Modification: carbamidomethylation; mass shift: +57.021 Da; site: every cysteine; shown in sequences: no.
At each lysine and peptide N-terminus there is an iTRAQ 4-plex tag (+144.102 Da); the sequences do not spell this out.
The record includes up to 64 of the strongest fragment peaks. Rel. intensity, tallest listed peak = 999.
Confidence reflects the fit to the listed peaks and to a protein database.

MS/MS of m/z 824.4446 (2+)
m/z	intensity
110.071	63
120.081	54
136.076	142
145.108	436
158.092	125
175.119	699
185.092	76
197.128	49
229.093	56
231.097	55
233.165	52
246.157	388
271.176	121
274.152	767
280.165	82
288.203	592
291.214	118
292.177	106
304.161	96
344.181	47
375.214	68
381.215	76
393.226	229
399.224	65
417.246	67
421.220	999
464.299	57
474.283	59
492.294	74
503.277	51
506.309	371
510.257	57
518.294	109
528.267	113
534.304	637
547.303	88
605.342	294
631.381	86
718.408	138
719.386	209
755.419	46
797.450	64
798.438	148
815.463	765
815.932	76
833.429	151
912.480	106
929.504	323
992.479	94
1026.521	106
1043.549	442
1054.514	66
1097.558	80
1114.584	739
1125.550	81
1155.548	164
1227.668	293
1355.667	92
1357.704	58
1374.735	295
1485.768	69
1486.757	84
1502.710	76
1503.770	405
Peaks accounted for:
m/z 175.12: y1
m/z 288.20: y2
m/z 417.25: y3
m/z 518.29: y4
m/z 631.38: y5
m/z 718.41: y6
m/z 815.46: y7
m/z 929.50: y8
m/z 1043.55: y9
m/z 1114.58: y10
m/z 1227.67: y11
m/z 1374.74: y12
m/z 274.15: b1
m/z 421.22: b2
m/z 534.30: b3
m/z 605.34: b4
m/z 719.39: b5
m/z 833.43: b6
m/z 158.09: y1-NH3
m/z 271.18: y2-NH3
m/z 797.45: y7-H2O
m/z 798.44: y7-NH3
m/z 1026.52: y9-NH3
m/z 1097.56: y10-NH3
m/z 1357.70: y12-NH3
m/z 246.16: a1
m/z 393.23: a2
m/z 506.31: a3
m/z 815.93: precursor-NH3++
m/z 185.09: int. PS
m/z 229.09: int. NN
m/z 231.10: int. TE
m/z 344.18: int. LTE
m/z 399.22: int. PSLT
m/z 528.27: int. PSLTE
m/z 120.08: F immonium
m/z 145.11: whole tag
Top candidate: EFLANNPSLTEIR
Assignment confidence: high, 99%
Also possible: none
Molecular formula: C70[13C]3H118N19[15N]O23 | Mass error: -0.2 ppm | Matched intensity: 80% | Backbone bonds with an ion: 12 of 12 | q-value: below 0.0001 | Protein: Dynein axonemal heavy chain 8 (Dnah8, Q91XQ0) | Position in protein: 1265-1277 | Observed mass: 1646.875 Da | Order taken from the database: none

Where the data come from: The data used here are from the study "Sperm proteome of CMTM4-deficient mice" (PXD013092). Species: Mus musculus. Proteins were proteolysed with trypsin. These spectra were measured on Q Exactive.